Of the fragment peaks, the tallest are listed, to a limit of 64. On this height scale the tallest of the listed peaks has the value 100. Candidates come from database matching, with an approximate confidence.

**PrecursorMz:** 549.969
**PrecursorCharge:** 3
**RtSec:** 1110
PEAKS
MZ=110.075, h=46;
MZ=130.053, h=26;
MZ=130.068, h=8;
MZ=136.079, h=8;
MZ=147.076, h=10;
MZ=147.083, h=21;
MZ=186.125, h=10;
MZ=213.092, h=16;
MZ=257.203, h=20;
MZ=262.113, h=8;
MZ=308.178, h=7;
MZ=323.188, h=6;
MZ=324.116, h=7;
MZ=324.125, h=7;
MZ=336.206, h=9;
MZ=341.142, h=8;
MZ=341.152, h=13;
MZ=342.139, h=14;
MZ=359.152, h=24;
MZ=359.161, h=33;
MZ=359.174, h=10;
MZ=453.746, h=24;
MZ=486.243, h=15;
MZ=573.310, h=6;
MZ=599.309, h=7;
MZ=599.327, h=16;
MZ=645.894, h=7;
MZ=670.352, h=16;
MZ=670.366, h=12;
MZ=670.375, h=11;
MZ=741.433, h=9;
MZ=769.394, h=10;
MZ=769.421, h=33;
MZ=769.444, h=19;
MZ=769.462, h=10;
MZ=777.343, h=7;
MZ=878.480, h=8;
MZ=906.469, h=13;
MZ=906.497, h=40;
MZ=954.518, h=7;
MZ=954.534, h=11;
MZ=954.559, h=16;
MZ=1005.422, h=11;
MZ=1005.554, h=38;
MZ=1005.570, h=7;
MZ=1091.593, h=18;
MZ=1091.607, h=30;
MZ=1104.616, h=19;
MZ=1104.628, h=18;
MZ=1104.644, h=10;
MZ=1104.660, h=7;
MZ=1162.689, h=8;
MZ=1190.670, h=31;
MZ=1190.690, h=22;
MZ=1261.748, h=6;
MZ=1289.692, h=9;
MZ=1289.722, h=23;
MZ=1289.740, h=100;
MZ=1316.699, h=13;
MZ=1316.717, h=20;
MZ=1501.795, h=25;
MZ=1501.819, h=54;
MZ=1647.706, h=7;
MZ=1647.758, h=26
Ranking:
1. GKPPQYIAVHVVPDQ	secure, 99%
PTMs: none; Chemical formula: C76H118N20O21; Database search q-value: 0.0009; Protein match: Macrophage migration inhibitory factor (MIF, P14174); Organism: Homo sapiens; Precursor neutral mass: 1646.885 Da
Fragment annotation:
  1289.74 b12
  1501.82 b14
  1190.67 b11
  130.05 y1-NH3
  359.15 y3
  1091.59 b10
  599.33 int(PPQYI)
  670.35 int(PPQYIA)
  486.24 int(PPQY)
  342.14 y3-NH3
  954.53 b9
  186.13 b2
  147.08 y1
  336.21 int(VHV)
  341.14 y3-H2O
  1162.69 a11
  262.11 y2
  1261.75 a12
  573.31 int(PQYIA)

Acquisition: Organism(s): Homo sapiens. Sample conditions: run type: fraction series; strain: IHW09100; material: HLA-homozygous B lymphoblastoid cells; medium: RPMI with 15% fetal bovine serum and sodium pyruvate; extract: HLA-DQ-bound peptides (SPVL3 antibody affinity eluate); fraction: RP-HPLC fraction 19. Keep in mind that nobody digested this sample with a protease before measuring it. Measured on TripleTOF 5600.